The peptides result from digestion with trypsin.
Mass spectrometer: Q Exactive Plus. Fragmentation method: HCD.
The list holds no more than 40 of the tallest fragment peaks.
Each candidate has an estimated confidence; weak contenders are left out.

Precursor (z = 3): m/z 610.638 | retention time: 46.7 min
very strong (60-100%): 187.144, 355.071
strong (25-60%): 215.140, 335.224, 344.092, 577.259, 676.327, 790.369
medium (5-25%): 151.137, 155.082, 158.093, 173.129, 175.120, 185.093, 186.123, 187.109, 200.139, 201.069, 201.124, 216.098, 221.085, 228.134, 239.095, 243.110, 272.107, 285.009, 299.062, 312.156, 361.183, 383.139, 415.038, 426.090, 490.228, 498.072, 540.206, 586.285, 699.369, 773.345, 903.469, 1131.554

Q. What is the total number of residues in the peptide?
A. Length: 16 residues.

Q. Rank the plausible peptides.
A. TIEQNINNLNVSEADR
Certainty: 99%

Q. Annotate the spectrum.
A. 158.093 = y1-NH3+, 175.120 = y1+, 187.109 = int VS, 187.144 = a2+, 200.139 = int NI-CO, 215.140 = b2+, 228.134 = int NI, 243.110 = int QN, 361.183 = y3+, 490.228 = y4+, 577.259 = y5+, 586.285 = b5+, 676.327 = y6+, 699.369 = b6+, 773.345 = y7-NH3+, 790.369 = y7+, 1131.554 = y10+